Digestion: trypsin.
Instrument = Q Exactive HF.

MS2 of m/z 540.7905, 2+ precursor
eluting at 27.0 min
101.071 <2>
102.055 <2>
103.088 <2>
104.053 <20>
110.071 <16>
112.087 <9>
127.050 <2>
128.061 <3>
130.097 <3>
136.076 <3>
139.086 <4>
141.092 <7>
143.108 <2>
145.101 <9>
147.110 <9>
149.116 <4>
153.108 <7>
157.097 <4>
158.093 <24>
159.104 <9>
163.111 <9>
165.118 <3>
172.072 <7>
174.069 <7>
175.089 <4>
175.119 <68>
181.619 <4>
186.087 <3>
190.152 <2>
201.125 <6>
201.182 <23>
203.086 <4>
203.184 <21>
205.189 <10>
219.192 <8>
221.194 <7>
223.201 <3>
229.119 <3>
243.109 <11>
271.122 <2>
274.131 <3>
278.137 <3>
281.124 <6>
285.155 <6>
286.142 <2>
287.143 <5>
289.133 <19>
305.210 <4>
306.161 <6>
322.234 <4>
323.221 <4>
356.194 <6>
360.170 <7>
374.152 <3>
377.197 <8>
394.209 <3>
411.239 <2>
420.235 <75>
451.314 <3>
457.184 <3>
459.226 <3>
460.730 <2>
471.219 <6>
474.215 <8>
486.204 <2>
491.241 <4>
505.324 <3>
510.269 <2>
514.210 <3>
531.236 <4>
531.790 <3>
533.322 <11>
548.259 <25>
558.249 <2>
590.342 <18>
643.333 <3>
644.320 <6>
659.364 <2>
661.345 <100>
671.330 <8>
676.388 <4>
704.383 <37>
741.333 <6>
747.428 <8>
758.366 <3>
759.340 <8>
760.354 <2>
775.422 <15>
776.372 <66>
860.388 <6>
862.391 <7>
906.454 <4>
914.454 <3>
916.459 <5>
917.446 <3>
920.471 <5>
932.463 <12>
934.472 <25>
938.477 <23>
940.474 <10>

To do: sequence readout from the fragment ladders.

The 2+ precursor ion, m/z 540.7905, has neutral mass 1079.566 Da.

For the y series, read from the C-terminus and start from water plus a proton (19.018):
y1 175.119: +156.101 = R
y2 306.161: +131.042 = M
y3 377.197: +71.036 = A
y4 491.241: +114.044 = N
y5 548.259: +57.018 = G
y6 661.345: +113.086 = L/I
The last y ion falls 419.23 short of MH+, which corresponds to D with the terminal +304.21

b ladder (N-terminus first), start = proton (1.007):
b1 420.235: +419.228 = D with the terminal +304.21
b2 533.322: +113.087 = L/I
b3 590.342: +57.020 = G
b4 704.383: +114.041 = N
b5 775.422: +71.039 = A
b6 906.454: +131.032 = M
MH+ - H2O - last b ion: 156.11 = R

With a calculated mass of 1079.570 Da, [iTRAQ8plex]-DIGNAMR is the matched peptide. The mass differences alone cannot distinguish L from I.

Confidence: 0.98
Peak assignments:
104.053,imm. M
112.087,imm. R-17
158.093,y1-17
172.072,internal GN
175.089,internal AM-28
175.119,y1
186.087,internal NA
203.086,internal AM
243.109,internal GNA
285.155,internal IGN
289.133,y2-17
305.210,cleaved tag
306.161,y2
356.194,internal IGNA
360.170,y3-17
377.197,y3
420.235,b1
474.215,y4-17
491.241,y4
505.324,a2
531.236,y5-17
531.790,precursor-18^2+
533.322,b2
548.259,y5
590.342,b3
644.320,y6-17
661.345,y6
676.388,a4
704.383,b4
747.428,a5
775.422,b5
906.454,b6